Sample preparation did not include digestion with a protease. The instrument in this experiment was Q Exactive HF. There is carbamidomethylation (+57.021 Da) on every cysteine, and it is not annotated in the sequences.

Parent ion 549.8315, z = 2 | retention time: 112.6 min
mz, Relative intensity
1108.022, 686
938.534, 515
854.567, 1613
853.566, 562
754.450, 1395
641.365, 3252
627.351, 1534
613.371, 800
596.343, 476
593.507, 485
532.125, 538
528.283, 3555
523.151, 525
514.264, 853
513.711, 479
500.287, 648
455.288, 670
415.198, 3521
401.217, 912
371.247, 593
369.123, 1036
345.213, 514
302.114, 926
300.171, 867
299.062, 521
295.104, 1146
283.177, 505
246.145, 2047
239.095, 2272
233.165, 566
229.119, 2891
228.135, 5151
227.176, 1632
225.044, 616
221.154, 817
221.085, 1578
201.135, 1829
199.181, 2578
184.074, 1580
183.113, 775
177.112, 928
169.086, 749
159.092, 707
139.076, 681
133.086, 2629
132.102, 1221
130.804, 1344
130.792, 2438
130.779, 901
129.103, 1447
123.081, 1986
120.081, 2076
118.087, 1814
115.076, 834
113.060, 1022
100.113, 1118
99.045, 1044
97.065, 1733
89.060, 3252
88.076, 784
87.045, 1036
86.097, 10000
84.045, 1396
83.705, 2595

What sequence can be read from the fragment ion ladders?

Precursor neutral mass is 1097.648 Da (m/z 549.8315, charge state 2+).

y series read C-terminus first; origin at water plus a proton (19.018):
y1 118.087: +99.069 = V
y2 246.145: +128.058 = Q
y3 345.213: +99.068 = V
Subtracting the last y ion from MH+: 753.44 = residues left unassigned

b ladder from the N-terminus, baseline proton = 1.007:
b2 227.176: +226.169 = a mass that would fit L/I + L/I
b4 455.288: +228.112 = a gap that could be D + L/I, or E + V, or M + P
b5 641.365: +186.077 = W
b6 754.450: +113.085 = L/I
Difference between MH+ less water and the last b ion: 326.20 = residues left unassigned

That gives [226.169 Da][228.112 Da]WLVQV; these steps do not settle the rest. Leu and Ile weigh the same, so both are written L.

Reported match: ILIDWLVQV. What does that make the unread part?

226.169 Da is IL, whose residues add up to 226.168.
228.112 Da is ID, whose residues add up to 228.111.
The whole peptide comes to 1097.648 Da, against 1097.648 measured.

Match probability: 99%
What each peak is: 84.045 -> Imm-Q-NH3 | 86.097 -> Imm-L/I | 118.087 -> y1 | 159.092 -> Imm-W | 199.181 -> a2 | 227.176 -> b2 | 228.135 -> y2-H2O | 229.119 -> y2-NH3 | 246.145 -> y2 | 345.213 -> y3 | 415.198 -> internal IDW | 455.288 -> b4 | 514.264 -> internal DWLV | 528.283 -> internal LIDW | 613.371 -> a5 | 627.351 -> y5-NH3 | 641.365 -> b5 | 754.450 -> b6